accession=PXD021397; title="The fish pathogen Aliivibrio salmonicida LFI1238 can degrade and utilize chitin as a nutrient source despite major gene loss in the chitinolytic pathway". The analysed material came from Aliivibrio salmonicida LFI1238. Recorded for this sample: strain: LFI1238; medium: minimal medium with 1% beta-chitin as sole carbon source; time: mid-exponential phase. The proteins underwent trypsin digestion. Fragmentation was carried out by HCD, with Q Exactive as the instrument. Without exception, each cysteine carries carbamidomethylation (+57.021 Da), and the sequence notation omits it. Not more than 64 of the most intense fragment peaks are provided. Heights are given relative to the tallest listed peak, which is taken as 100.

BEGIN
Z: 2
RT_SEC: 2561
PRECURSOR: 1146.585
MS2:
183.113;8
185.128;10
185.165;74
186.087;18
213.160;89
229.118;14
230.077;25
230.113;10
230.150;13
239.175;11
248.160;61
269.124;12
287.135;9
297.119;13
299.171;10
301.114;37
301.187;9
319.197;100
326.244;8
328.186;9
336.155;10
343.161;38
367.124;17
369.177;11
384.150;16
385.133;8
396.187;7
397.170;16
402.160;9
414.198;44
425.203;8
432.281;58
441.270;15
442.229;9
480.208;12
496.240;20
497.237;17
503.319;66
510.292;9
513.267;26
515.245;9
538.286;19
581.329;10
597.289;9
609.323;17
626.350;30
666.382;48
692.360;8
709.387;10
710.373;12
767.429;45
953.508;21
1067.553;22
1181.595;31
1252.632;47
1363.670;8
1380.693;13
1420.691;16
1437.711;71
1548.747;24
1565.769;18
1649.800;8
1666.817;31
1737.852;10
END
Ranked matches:
  LVIDNATQGQANNWTYALATK (prob. 99%)
Calculated mass: 2291.1546 Da
Cleavages seen: 18 of 20
From protein: GlcNAc-binding protein A (gbpA, B6EQB6)
Location: 252-272
Protein's organism: Aliivibrio salmonicida
Measured neutral mass: 2291.155 Da
Order not shown by the fragments: L1-V2, T20-K21
Interpreted peaks:
185.128: internal-AL
185.165: a2+
186.087: internal-NA
213.160: b2+
229.118: internal-ID
230.077: internal-DN
230.113: internal-TQ
230.150: y2-H2O+
248.160: y2+
269.124: internal-NAT-H2O
287.135: internal-NAT
301.114: internal-DNA
301.187: y3-H2O+
319.197: y3+
326.244: b3+
328.186: internal-VID
336.155: internal-TYA
343.161: internal-IDN
402.160: internal-DNAT
414.198: internal-IDNA
432.281: y4+
441.270: b4+
442.229: internal-VIDN
503.319: y5+
538.286: b5-NH3+
609.323: b6-NH3+
626.350: b6+
666.382: y6+
709.387: b7-H2O+
710.373: b7-NH3+
767.429: y7+
953.508: y8+
1067.553: y9+
1181.595: y10+
1252.632: y11+
1363.670: y12-NH3+
1380.693: y12+
1420.691: y13-NH3+
1437.711: y13+
1548.747: y14-NH3+
1565.769: y14+
1649.800: y15-NH3+
1666.817: y15+
1737.852: y16+